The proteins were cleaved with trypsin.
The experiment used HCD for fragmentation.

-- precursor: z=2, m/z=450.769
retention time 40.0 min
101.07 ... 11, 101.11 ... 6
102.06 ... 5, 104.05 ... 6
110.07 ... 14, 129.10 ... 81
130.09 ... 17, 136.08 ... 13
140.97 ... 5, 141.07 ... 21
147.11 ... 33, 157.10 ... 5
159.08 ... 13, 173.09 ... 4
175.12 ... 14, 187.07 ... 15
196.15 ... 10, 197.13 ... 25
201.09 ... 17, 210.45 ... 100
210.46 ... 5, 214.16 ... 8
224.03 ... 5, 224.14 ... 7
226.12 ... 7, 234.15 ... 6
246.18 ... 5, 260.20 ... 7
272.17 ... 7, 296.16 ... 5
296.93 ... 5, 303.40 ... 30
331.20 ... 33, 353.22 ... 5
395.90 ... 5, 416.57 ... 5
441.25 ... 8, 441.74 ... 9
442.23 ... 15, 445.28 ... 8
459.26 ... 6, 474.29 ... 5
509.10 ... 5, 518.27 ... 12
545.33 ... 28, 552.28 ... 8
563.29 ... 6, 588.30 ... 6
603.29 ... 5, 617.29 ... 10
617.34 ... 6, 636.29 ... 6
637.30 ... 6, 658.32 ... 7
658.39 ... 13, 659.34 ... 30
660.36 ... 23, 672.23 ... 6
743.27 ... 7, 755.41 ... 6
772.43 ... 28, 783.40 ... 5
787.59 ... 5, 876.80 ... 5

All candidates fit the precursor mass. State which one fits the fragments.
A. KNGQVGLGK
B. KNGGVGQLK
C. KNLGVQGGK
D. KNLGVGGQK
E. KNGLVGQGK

The answer is B, KNGGVGQLK. Matched b and y ions: 3 for A, 5 for B, 3 for C, 3 for D and 3 for E.

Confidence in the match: 0.99
Assigned peaks: 147.11 = y1, 260.20 = y2, 445.28 = y4, 658.39 = y7, 772.43 = y8, 129.10 = y1-18, 130.09 = y1-17, 755.41 = y8-17, 226.12 = b2-17, 101.11 = a1, 272.17 = a3, 101.07 = immonium Q
Looks chimeric with: QLAEQPSK, charge 2, m/z 450.75; its peaks: 234.15 = y2, 331.20 = y3, 442.23 = b4, 459.26 = y4, 588.30 = y5, 659.34 = y6